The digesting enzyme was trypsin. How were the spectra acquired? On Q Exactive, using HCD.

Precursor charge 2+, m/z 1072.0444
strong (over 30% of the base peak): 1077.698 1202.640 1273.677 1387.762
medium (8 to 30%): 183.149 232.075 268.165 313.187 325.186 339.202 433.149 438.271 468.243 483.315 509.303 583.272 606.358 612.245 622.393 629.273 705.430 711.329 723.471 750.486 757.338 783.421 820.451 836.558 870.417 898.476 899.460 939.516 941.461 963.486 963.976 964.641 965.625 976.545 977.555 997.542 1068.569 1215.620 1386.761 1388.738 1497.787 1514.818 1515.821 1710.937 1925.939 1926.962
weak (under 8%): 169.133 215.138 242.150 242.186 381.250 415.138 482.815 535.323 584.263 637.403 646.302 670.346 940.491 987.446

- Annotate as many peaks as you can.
  y4+: 535.323
y5+: 606.358
y6+: 705.430
y7+: 820.451
y9+: 976.545
y11+: 1202.640
y12+: 1273.677
y13+: 1386.761
y14+: 1514.818
y16+: 1710.937
b2+: 232.075
b4+: 433.149
b6+: 629.273
b8+: 870.417
y2-H2O+: 242.186
y14-NH3+: 1497.787
b4-H2O+: 415.138
b6-NH3+: 612.245
internal-QIA: 313.187
internal-PVQ: 325.186
internal-PVQI: 438.271
y9+ isotope: 977.555
y13+ isotope: 1387.762
y14+ isotope: 1515.821

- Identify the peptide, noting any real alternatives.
  AC(cam)SNPVQIAPEGVDVAQFIK - secure